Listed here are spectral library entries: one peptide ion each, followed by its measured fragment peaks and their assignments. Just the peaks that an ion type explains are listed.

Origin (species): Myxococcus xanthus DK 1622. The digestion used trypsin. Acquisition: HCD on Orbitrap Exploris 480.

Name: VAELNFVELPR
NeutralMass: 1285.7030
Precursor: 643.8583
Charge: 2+
productMz: [255.145,262.120,272.172,300.156,314.172,385.256,413.244,510.257,514.299,613.369,760.435,857.448,874.478,987.562,1098.590,1116.600]
intensity: [7,8,41,59,7,23,10,9,45,63,60,8,100,52,5,35]
annotation: ["y2-NH3","internal-NF","y2","b3","internal-AEL","y3","b4","b5-NH3","y4","y5","y6","y7-NH3","y7","y8","y9-H2O","y9"]
Match confidence: confident